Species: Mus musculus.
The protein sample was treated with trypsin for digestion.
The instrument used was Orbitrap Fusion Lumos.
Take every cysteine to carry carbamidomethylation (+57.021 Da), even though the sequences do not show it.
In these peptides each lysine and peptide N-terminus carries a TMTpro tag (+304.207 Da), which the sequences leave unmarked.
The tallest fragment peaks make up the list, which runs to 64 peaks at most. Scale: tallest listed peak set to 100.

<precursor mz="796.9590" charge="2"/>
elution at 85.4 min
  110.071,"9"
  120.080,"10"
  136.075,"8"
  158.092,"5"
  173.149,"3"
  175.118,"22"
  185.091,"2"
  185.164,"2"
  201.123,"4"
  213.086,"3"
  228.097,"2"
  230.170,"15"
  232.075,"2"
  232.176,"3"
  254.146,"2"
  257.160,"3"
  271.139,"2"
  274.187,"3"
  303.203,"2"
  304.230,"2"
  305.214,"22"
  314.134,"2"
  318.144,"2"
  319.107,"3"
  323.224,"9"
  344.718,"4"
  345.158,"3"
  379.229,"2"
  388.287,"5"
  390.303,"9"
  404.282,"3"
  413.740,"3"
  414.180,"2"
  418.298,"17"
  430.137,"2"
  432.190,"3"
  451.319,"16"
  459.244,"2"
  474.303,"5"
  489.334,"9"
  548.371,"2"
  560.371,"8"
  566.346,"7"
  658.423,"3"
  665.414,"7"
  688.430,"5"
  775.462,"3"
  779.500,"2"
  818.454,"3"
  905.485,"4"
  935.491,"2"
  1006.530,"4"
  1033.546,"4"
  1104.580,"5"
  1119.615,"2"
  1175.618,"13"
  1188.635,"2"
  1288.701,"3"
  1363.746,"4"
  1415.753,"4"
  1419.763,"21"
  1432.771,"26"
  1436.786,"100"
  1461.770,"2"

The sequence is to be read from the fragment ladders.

Precursor: m/z 796.9590; charge: 2+; neutral mass: 1591.903 Da.

Here is the y series, read from the C-terminus and starting from water plus a proton (19.018):
y1 175.118: +156.100 = R
y2 274.187: +99.069 = V
y4 474.303: +200.116 = maybe L/I + S, or T + V; order not shown
y6 658.423: +184.120 = maybe A + L/I; order not shown
y7 818.454: +160.031 = C(+57.02)
y8 905.485: +87.031 = S
y9 1033.546: +128.061 = Q
y10 1104.580: +71.034 = A
y11 1175.618: +71.038 = A
Mass difference, last y ion to MH+: 417.29 = L/I with the terminal +304.21

b series, reading in from the N-terminus, initial value a proton (1.007):
b1 418.298: +417.291 = L/I with the terminal +304.21
b2 489.334: +71.036 = A
b3 560.371: +71.037 = A
b4 688.430: +128.059 = Q
b5 775.462: +87.032 = S
b6 935.491: +160.029 = C(+57.02)
b7 1006.530: +71.039 = A
b8 1119.615: +113.085 = L/I

These singly charged ions give only part of the sequence: LAAQSCAL(200.116 Da)VR. L stands for leucine or isoleucine, which have the same mass.

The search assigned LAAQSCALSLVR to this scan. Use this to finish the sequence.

The gap of 200.116 is SL, calculated 200.116.
The peptide's calculated mass is 1591.904 Da.

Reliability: very strong, 99%
Annotated peaks: y1 175.118, y2 274.187, y4 474.303, y6 658.423, y7 818.454, y8 905.485, y9 1033.546, y10 1104.580, y11 1175.618, b1 418.298, b2 489.334, b3 560.371, b4 688.430, b5 775.462, b6 935.491, b7 1006.530, b8 1119.615, y1-NH3 158.092, y2-NH3 257.160, b9-H2O 1188.635, a1 390.303, internal AAQ 271.139, internal SCA 319.107, internal CAL 345.158, internal SCAL 432.190, cleaved tag 305.214